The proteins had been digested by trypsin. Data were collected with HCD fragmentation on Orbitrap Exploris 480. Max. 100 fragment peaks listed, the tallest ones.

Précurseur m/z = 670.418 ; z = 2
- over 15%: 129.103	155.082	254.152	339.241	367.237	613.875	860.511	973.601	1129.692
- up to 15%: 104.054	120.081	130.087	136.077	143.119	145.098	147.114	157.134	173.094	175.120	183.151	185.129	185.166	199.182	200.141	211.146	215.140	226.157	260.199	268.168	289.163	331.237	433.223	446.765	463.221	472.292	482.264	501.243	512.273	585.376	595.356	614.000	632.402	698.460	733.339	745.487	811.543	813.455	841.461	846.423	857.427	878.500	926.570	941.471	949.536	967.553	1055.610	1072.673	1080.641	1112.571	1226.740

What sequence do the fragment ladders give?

The neutral mass of the precursor (m/z 670.418, 2+) is 1338.821 Da.

Starting from water plus a proton (19.018), the y series reads from the C-terminus:
y1 147.114: +128.096 = K
y2 260.199: +113.085 = L/I
y3 331.237: +71.038 = A
y ion 632.402: +301.165 = a gap (residues unknown)
y ion 745.487: +113.085 = L/I
y ion 860.511: +115.024 = D
y ion 973.601: +113.090 = L/I
y ion 1072.673: +99.072 = V
y ion 1129.692: +57.019 = G
y ion 1226.740: +97.048 = P
Last y -> MH+ (whole peptide): 113.09 = L/I

In the b series, reading runs from the N-terminus and begins at a proton (1.007):
b2 211.146: +210.139 = a gap consistent with L/I + P
b3 268.168: +57.022 = G
b4 367.237: +99.069 = V
b6 595.356: +228.119 = a gap consistent with D + L/I, or E + V
b ion 1080.641: +485.285 = a gap (residues unknown)
From the final b ion to the full peptide (MH+, water subtracted): 241.18 = a gap consistent with K + L/I

The steps fix LPGVLDL(301.165 Da)ALK, where a mass stands for residues that they leave open. Any L could be I.

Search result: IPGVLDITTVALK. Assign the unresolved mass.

The gap of 301.165 is TTV, calculated 301.164.
Its calculated mass is 1338.812 Da, and the precursor gives 1338.821.

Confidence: 99%
Fragment matches: 147.114 [y1]; 260.199 [y2]; 331.237 [y3]; 632.402 [y6]; 745.487 [y7]; 860.511 [y8]; 973.601 [y9]; 1072.673 [y10]; 1129.692 [y11]; 1226.740 [y12]; 613.875 [y12++]; 211.146 [b2]; 268.168 [b3]; 367.237 [b4]; 595.356 [b6]; 1080.641 [b11]; 129.103 [y1-H2O]; 130.087 [y1-NH3]; 183.151 [a2]; 339.241 [a4]; 155.082 [PG internal]; 215.140 [IT internal]; 254.152 [PGV internal]; 482.264 [PGVLD internal]
Probable co-eluting peptide: IAVEKWNPLLLTMPDNR [z=3] - 175.120 [y1]; 185.129 [b2]; 289.163 [y2]; 501.243 [y4]; 733.339 [y6]; 841.461 [b7]; 846.423 [y7]